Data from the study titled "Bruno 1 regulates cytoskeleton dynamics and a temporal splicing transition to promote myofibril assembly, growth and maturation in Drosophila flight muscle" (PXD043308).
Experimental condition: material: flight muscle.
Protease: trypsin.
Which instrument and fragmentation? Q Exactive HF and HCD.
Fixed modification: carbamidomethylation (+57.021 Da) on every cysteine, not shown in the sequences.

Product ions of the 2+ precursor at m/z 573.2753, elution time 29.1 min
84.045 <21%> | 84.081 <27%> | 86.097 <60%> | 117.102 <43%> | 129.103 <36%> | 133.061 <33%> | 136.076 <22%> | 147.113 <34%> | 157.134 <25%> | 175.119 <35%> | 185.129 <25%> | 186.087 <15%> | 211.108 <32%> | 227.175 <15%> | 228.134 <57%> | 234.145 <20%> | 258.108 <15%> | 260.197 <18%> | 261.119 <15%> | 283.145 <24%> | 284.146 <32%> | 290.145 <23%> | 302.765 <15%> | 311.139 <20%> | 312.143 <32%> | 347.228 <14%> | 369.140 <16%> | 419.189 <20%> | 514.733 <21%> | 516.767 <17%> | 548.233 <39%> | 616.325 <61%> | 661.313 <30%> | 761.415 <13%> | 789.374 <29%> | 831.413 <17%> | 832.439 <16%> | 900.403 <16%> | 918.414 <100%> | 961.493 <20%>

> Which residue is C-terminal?
Arginine, symbol R.

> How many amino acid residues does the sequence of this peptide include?
Residue count: 9.

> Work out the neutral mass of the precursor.
Mass (neutral) 1144.536 Da, computed as (m/z − 1.00728) × 2.

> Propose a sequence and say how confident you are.
VQEQIEEDR
Match confidence: firm

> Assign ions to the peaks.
{"y7": 918.414, "L/I immonium": 86.097, "b2": 228.134, "y4": 548.233, "y1": 175.119, "b2-NH3": 211.108, "y5": 661.313, "y6": 789.374, "y2": 290.145, "y8-H2O^2": 514.733, "E-H2O immonium": 84.045, "y3": 419.189, "y7-H2O": 900.403, "internal-QE": 258.108}

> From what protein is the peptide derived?
Isoform P of Serine/threonine-protein kinase Doa (Doa, P49762-4), residues 330 to 338; the same sequence is also encoded elsewhere (other genes: 1).

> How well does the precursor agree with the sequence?
Against the calculated m/z of 573.2753, the error is 0.0 ppm.